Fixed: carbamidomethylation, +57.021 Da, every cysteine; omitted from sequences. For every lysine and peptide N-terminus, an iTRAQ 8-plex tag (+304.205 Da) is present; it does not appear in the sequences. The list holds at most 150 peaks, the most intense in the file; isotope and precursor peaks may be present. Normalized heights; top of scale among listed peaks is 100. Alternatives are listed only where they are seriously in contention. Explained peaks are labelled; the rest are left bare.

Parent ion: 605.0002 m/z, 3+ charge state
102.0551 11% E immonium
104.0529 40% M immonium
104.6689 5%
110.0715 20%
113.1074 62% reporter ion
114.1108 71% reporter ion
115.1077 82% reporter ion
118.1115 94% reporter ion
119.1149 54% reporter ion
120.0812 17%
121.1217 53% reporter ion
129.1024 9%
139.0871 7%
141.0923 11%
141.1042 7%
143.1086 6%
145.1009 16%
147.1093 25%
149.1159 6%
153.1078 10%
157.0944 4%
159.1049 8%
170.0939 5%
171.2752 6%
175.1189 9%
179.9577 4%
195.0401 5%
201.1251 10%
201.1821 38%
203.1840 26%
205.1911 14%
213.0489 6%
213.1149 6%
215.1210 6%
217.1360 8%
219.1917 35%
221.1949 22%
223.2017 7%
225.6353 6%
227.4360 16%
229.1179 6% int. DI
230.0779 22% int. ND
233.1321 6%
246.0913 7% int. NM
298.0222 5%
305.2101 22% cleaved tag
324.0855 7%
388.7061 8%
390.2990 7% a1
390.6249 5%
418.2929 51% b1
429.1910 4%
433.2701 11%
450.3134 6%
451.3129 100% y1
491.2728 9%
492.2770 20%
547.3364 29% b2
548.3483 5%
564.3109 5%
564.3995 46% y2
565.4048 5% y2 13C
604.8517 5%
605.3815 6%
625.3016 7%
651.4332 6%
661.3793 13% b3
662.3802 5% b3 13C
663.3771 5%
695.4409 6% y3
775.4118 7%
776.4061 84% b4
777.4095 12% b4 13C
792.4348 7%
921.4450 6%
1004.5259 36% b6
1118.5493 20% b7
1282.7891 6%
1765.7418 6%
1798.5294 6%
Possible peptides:
1. LENDIDNMLK 99%
Modified residues: only the fixed ones | Molecular formula: C64[13C]14H133N19[15N]2O25S | Theoretical neutral mass: 1811.9913 Da | Error: -6.9 ppm | Explained intensity: 64% | Precursor neutral mass: 1811.979 Da

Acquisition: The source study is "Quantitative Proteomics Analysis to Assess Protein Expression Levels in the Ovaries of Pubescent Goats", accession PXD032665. Species of origin: Capra hircus. Sample conditions: strain: Anhui white goat; material: ovary; itraq mix: prepubertal and pubertal ovaries. The peptides result from digestion with trypsin. The instrument in this experiment was Q Exactive HF.